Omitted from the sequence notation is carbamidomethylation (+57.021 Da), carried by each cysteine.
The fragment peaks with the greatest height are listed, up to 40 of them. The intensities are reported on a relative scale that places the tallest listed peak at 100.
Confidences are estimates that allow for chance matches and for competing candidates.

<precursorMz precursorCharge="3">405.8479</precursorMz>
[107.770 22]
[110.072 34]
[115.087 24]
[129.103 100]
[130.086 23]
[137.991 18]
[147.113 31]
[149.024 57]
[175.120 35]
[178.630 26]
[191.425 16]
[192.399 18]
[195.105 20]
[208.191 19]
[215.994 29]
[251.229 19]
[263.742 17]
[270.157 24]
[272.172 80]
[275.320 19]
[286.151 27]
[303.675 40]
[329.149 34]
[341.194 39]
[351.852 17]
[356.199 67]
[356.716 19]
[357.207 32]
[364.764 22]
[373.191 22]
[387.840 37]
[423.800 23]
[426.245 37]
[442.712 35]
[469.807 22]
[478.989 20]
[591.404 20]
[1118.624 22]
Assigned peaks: none made
Proposed peptide: no peptide assigned

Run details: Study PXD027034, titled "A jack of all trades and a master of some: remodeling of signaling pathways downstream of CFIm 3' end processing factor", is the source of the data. Sample origin: Homo sapiens. Sample conditions: material: cultured cells (cell line). Instrument for these spectra: Q Exactive HF.